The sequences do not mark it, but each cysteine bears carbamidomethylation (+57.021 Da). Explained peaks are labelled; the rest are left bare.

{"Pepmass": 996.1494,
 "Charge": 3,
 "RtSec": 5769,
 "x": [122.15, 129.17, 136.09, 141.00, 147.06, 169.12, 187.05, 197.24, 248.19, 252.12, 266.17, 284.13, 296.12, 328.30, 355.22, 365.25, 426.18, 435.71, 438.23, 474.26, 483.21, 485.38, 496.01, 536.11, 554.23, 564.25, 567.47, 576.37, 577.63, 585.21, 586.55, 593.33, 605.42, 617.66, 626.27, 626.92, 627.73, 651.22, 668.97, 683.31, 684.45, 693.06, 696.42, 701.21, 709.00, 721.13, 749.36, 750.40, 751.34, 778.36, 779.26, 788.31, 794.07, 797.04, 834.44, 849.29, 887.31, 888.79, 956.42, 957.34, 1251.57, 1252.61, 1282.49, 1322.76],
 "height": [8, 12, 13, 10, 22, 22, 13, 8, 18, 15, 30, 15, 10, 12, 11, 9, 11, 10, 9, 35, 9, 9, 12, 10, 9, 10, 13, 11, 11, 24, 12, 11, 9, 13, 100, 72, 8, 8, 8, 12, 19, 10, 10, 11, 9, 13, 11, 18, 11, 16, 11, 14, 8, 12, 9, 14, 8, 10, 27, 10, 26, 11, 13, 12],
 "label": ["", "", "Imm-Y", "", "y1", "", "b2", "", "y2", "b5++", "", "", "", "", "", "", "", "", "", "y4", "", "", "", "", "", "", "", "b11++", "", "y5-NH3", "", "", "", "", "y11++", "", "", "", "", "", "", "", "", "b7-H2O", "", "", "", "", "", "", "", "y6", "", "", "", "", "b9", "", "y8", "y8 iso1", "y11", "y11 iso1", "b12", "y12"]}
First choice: GEMKGSEPATYMPVSVAPPTPAWQPETK
Conf.: almost certain
Other possibilities: nothing close
Mods: none | Elemental formula: C133H204N32O42S2 | Calculated mass: 2985.4252 Da | Share of listed intensity explained: 39% | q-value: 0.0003 | Protein match: La-related protein 1 (Larp1, Q6ZQ58) | Protein positions: 259-286 | Organism: Mus musculus | Measured neutral mass: 2985.426 Da | Residues whose order the peaks leave open: G1-E2, M3-G5, S6-A9, T10-Y11, P13-V16, P18-T20, P21-A22, W23-Q24, P25-E26

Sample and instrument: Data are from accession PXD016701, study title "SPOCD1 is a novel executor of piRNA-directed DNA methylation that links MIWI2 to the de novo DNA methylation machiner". The origin of the sample is Mus musculus. The study asks how the piRNA-guided protein MIWI2 directs de novo DNA methylation of young transposable elements in male foetal germ cells. Anti-HA affinity purifications from foetal testes of mice carrying HA-tagged SPOCD1 were compared with the same purification from wild-type testes to find SPOCD1-associated proteins, with lysates treated with benzonase. Recorded for this sample: material: foetal testis; time: embryonic day 16.5; genotype: wild type; treatment: benzonase; extract: anti-HA immunoprecipitation. Digestion: trypsin. Acquisition details: instrument Orbitrap Fusion Lumos, fragmentation HCD. The fragment scans are low resolution (about ±0.5 m/z).